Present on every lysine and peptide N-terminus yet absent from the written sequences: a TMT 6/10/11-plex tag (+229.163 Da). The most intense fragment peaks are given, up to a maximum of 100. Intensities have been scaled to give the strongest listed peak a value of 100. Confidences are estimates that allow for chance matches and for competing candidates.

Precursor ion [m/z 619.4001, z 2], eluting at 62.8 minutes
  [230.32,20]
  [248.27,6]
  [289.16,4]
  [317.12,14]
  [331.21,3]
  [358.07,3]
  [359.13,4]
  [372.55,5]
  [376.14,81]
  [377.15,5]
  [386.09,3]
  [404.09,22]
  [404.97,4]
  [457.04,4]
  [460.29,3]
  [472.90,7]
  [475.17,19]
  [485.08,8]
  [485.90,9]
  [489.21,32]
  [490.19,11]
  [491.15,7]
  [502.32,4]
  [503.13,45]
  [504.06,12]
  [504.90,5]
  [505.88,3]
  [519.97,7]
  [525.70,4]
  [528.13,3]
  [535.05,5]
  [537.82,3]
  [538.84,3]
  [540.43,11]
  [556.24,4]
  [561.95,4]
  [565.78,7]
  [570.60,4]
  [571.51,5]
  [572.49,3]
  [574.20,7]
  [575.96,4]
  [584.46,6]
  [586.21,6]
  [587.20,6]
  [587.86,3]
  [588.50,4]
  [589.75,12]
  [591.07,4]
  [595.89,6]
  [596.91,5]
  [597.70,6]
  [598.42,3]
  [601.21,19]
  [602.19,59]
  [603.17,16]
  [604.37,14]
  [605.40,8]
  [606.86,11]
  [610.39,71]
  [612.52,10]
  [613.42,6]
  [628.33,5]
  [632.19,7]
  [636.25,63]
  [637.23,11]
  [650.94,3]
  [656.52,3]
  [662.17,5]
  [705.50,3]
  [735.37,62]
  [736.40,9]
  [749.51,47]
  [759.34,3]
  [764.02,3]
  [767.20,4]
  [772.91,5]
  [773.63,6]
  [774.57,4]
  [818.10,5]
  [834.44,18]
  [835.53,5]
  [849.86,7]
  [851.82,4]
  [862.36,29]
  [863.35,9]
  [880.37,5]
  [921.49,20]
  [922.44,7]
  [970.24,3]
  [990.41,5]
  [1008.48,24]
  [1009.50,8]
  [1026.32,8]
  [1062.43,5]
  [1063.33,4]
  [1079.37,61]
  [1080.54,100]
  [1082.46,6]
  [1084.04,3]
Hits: {"SSVVFIK": 0.99}
Modified residues: only the fixed ones
Chemical formula: C53[13C]8H102N10[15N]2O14
Precursor error: +0.7 ppm
Bonds covered: 6 of 6
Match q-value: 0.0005
From protein: Eukaryotic translation elongation factor 1 epsilon-1 (EEF1E1, O43324)
Position in protein: 160-166
Species: Homo sapiens
Neutral mass: 1236.786 Da
Termini: one end was not made by the enzyme
Stretches of unproven order: none
Assignments:
| m/z | ion |
|---|---|
| 376.14 | y1 or a2 |
| 610.39 | p-H2O 2+ |
| 636.25 | y3 |
| 735.37 | y4 |
| 602.19 | b4 |
| 503.13 | b3 |
| 489.21 | y2 |
| 862.36 | b6 |
| 404.09 | b2 |
| 921.49 | y6 |
| 475.17 | a3 |
| 834.44 | y5 |
| 603.17 | b4 13C |
| 317.12 | b1 |
| 504.06 | b3 13C |
| 490.19 | y2 13C |
| 637.23 | y3 13C |
| 736.40 | y4 13C |
| 863.35 | b6 13C |
| 485.08 | b3-H2O |
| 922.44 | y6 13C |
| 835.53 | y5 13C |
| 289.16 | a1 |
| 404.97 | b2 13C |
| 359.13 | y1-NH3 |
| 386.09 | b2-H2O |

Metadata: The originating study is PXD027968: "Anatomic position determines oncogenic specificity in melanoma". This one is from Homo sapiens. Sample details: strain: WM3918; material: melanoma cells; genotype: CRKL overexpression; extract: anti-V5 immunoprecipitation; multiplexed groups: V5-tagged CRKL bait (6 replicates) and untagged CRKL control (5 replicates). The proteins were cleaved with trypsin. Spectra were recorded on Orbitrap Fusion Lumos using CID fragmentation. Fragment m/z values are accurate only to about 0.5.